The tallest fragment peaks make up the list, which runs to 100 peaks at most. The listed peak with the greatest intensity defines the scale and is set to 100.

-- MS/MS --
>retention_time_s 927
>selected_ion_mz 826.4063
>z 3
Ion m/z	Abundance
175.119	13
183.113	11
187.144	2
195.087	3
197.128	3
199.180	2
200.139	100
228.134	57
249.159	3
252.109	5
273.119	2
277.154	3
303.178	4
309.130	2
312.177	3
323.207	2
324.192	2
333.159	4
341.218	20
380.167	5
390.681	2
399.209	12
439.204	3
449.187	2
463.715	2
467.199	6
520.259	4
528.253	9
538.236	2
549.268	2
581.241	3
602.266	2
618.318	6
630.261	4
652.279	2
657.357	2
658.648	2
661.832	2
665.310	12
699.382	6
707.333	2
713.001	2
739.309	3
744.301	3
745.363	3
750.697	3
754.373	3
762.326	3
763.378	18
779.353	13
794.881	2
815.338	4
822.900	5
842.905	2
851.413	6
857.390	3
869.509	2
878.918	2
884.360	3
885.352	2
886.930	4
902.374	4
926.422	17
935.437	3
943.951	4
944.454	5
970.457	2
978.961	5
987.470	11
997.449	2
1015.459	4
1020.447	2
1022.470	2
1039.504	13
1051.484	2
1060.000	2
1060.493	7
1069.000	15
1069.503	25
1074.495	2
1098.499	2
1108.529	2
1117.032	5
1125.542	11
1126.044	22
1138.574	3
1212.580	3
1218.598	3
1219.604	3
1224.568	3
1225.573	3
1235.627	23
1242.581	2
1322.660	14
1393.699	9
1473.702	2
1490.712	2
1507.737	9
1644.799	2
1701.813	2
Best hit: NIIYSNAGHNASPVLFNHESHR (prob. 99%)
PTMs: none | Elemental formula: C108H161N35O33 | Calculated mass: 2476.1996 Da | Share of listed intensity explained: 81% | Measured neutral mass: 2476.197 Da
Identified fragments:
m/z 175.12: y1
m/z 312.18: y2
m/z 399.21: y3
m/z 528.25: y4
m/z 665.31: y5
m/z 333.16: y5^2+
m/z 779.35: y6
m/z 926.42: y7
m/z 463.72: y7^2+
m/z 1039.50: y8
m/z 520.26: y8^2+
m/z 1138.57: y9
m/z 1235.63: y10
m/z 618.32: y10^2+
m/z 1322.66: y11
m/z 661.83: y11^2+
m/z 1393.70: y12
m/z 1507.74: y13
m/z 754.37: y13^2+
m/z 1644.80: y14
m/z 822.90: y14^2+
m/z 1701.81: y15
m/z 851.41: y15^2+
m/z 886.93: y16^2+
m/z 943.95: y17^2+
m/z 987.47: y18^2+
m/z 1069.00: y19^2+
m/z 713.00: y19^3+
m/z 1125.54: y20^2+
m/z 750.70: y20^3+
m/z 228.13: b2
m/z 341.22: b3
m/z 1242.58: b12
m/z 762.33: y6-NH3
m/z 1022.47: y8-NH3
m/z 1218.60: y10-NH3
m/z 1490.71: y13-NH3
m/z 745.36: y13-H2O^2+
m/z 842.91: y15-NH3^2+
m/z 935.44: y17-NH3^2+
m/z 978.96: y18-NH3^2+
m/z 1060.00: y19-H2O^2+
m/z 1060.49: y19-NH3^2+
m/z 1117.03: y20-NH3^2+
m/z 323.21: b3-H2O
m/z 324.19: b3-NH3
m/z 1224.57: b12-H2O
m/z 200.14: a2
m/z 195.09: internal GH
m/z 197.13: internal PV
m/z 249.16: internal IY-CO
m/z 252.11: internal HN
m/z 273.12: internal SNA
m/z 277.15: internal IY
m/z 309.13: internal GHN
m/z 380.17: internal NAGH
m/z 944.45: y17^2+ M+1
m/z 1069.50: y19^2+ M+1
m/z 1126.04: y20^2+ M+1
m/z 1219.60: y10-NH3 M+1
m/z 1225.57: b12-H2O M+1

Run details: Sample conditions: organism: SEM1b microbial consortium (Ruminiclostridium thermocellum, Coprothermobacter proteolyticus, Methanothermobacter thermautotrophicus and others); material: cells from culture; medium: spruce cellulose medium; time: 13 h. The protease used was trypsin. Which instrument and fragmentation? Q Exactive and HCD.